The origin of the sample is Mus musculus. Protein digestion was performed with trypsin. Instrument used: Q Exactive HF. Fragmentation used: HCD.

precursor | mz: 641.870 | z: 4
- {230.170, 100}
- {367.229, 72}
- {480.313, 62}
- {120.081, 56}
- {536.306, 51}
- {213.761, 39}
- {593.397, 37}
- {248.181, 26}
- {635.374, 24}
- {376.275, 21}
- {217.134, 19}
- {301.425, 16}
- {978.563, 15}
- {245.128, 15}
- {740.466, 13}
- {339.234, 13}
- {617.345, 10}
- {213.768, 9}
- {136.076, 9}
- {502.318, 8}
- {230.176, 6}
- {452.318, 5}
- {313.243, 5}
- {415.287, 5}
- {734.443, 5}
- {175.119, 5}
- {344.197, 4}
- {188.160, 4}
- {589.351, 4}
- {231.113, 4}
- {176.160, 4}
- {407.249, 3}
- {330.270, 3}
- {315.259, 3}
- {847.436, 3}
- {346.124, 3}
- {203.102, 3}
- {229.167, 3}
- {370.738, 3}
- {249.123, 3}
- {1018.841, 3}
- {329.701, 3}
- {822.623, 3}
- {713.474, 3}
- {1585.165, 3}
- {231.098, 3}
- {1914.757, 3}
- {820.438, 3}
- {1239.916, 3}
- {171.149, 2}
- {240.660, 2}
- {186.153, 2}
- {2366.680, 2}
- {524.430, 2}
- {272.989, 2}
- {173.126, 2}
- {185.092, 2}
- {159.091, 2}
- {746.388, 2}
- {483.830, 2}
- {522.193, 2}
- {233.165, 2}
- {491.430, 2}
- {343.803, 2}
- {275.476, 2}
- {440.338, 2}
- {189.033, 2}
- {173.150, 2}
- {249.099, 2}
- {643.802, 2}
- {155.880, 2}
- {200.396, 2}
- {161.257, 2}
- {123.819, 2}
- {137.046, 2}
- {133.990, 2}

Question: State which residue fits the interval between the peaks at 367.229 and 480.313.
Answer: For a gap of 113.084, the match is leucine or isoleucine (L/I), with residue mass 113.084.

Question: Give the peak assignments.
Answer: Imm-F at 120.081, int. TE-CO at 203.102, int. PF-CO at 217.134, intact tag at 230.170, int. TE at 231.098, int. FT-H2O at 231.113, b2 2+ at 240.660, int. PF at 245.128, int. FT at 249.123, a1 at 339.234, int. PFV at 344.197, int. TED at 346.124, b1 at 367.229, b4 2+ at 370.738, y1 at 376.275, int. GK(+229.16) at 415.287, a2 at 452.318, b2 at 480.313, int. SGK(+229.16) at 502.318, y2 at 536.306, b3 at 593.397, int. DSGK(+229.16) at 617.345, y3 at 635.374, y4 at 734.443, b4 at 740.466, y6 at 978.563

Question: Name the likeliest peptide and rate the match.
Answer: (+229.16)-HILFTEDSGK(+229.16)PFVVC(+57.02)K(+229.16) 99%